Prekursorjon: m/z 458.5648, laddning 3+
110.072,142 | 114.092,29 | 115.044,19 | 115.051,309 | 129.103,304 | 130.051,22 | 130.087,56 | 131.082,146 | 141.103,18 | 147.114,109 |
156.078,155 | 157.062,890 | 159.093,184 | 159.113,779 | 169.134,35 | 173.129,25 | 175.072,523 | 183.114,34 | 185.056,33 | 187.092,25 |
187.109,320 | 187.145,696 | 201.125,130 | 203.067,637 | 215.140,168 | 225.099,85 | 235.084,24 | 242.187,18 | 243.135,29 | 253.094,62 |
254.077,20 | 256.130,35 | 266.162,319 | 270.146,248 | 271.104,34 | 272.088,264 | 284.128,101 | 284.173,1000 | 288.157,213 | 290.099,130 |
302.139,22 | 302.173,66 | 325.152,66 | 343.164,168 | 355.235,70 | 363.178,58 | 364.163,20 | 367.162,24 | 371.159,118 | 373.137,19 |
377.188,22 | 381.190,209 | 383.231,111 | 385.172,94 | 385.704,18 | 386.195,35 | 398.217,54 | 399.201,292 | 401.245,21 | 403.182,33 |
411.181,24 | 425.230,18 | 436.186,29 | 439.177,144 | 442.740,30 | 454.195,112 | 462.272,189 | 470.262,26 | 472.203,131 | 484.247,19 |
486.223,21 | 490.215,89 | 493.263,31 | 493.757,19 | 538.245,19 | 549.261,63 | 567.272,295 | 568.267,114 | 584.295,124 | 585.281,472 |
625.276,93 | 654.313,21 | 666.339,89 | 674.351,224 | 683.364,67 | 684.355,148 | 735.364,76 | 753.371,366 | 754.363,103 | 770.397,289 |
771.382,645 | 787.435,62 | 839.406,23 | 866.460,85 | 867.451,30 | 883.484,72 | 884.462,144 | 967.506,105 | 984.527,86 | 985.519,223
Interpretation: SDSVTISVWN[Deamidated]HK (confidence 99%)
Mods: deamidation on N10 | Calculated monoisotopic mass: 1372.6623 Da | Precursor mass error: +7.5 ppm | Protein match: E3 ubiquitin-protein ligase SMURF2 (SMURF2, Q9HAU4) | Protein positions: 72-83
What each peak is:
- 284.173: y2
- 159.113: int. SV-CO
- 187.145: int. TI-CO
- 771.382: y6
- 203.067: b2
- 175.072: a2
- 585.281: y4
- 753.371: y6-H2O
- 187.109: int. SV
- 266.162: y2-H2O
- 129.103: y1-H2O
- 567.272: y4-H2O
- 399.201: y3
- 272.088: b3-H2O
- 270.146: int. SVT-H2O
- 985.519: y8
- 288.157: int. SVT
- 381.190: y3-H2O
- 159.093: imm. W
- 215.140: int. TI
- 684.355: y5
- 439.177: int. WN[Deamidated]H
- 884.462: y7
- 110.072: imm. H
- 472.203: b5-H2O
- 201.125: int. VT
- 290.099: b3
- 371.159: b4-H2O
- 147.114: y1
- 967.506: y8-H2O
- 490.215: b5
- 866.460: y7-H2O
- 225.099: int. N[Deamidated]H-CO
- 302.173: int. TIS
- 253.094: int. N[Deamidated]H
- 130.087: y1-NH3
- 386.195: y6++
- 183.114: int. VT-H2O
- 185.056: b2-H2O
- 403.182: int. DSVT
- 493.263: y8++
- 442.740: y7++
- 173.129: int. VT-CO
- 377.188: y6-H2O++
- 538.245: int. VWN[Deamidated]H

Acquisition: The sample material stems from Homo sapiens. Proteins were proteolysed with trypsin. Which fragmentation method? HCD.